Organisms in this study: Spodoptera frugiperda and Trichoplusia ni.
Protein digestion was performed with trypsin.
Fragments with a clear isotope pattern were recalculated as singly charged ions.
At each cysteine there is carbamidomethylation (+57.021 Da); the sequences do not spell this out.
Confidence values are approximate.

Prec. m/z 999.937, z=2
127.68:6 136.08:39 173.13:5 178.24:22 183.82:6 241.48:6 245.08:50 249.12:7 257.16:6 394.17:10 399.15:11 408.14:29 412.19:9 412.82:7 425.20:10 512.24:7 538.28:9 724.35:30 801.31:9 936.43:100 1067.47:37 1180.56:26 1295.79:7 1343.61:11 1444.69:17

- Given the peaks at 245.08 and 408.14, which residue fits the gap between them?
  A difference of 163.06 is observed; it matches tyrosine (Y), residue mass 163.06.

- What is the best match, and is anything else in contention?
  1. DEYFTYLMPDGELYDK	99%

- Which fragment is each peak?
  Y immonium (136.08); b2 (245.08); internal YFT-H2O (394.17); internal PDGE (399.15); b3 (408.14); internal YFT (412.19); y3 (425.20); internal PDGEL (512.24); y4 (538.28); y6 (724.35); b6-H2O (801.31); y8 (936.43); y9 (1067.47); y10 (1180.56)